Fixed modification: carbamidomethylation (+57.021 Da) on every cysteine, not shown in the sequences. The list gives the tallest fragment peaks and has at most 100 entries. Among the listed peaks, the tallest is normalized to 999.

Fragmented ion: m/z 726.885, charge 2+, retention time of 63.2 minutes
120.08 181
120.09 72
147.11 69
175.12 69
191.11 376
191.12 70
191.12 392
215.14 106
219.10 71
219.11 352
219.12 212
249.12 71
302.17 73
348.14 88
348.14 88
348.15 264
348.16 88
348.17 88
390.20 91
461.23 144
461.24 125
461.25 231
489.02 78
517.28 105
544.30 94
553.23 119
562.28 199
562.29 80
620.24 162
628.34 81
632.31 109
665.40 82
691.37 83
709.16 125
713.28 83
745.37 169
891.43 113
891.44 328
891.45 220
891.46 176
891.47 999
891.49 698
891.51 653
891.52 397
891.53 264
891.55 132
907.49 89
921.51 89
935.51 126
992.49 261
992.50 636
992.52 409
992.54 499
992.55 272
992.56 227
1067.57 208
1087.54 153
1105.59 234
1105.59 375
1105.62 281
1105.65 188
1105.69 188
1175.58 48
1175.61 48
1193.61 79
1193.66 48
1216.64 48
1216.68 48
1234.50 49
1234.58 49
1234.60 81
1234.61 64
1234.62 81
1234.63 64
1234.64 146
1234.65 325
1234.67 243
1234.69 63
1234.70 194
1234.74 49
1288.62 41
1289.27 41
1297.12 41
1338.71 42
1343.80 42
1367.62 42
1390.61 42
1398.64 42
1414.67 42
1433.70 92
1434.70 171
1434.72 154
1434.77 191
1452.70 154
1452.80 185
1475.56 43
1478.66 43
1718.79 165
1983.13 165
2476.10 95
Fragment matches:
mz,ion
147.11,y1
665.40,y5
891.49,y7
992.54,y8
1105.62,y9
1234.65,y10
691.37,y11++
219.11,b2
348.16,b3
461.24,b4
562.28,b5
544.30,y9-H2O++
1216.64,y10-H2O
1175.58,b10-H2O
1288.62,b11-H2O
191.12,a2
120.08,imm. F
Potential peptides:
1. AFELTPEEYILK [secure, 99%]
Molecular formula: C69H105N13O21 | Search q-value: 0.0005 | From protein: Aspartic proteinase (LOC107962007, A0A1U8PR94) | Protein positions: 450-461

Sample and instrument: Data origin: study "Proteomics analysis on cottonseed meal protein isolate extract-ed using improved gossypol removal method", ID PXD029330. Sample origin: Gossypium hirsutum. The study developed an alkaline extraction with an acidified ethanol gossypol-removal step to make a cottonseed meal protein isolate fit for human food. Label-free shotgun proteomics compared the isolate before and after gossypol removal, with three biological replicates each. Digestibility fractions from an in vitro pepsin and trypsin/chymotrypsin assay were also profiled. Sample details: material: cottonseed meal protein isolate; treatment: gossypol removal (phosphoric acid in ethanol). The enzyme used for digestion was trypsin. Acquisition instrument: TripleTOF 6600.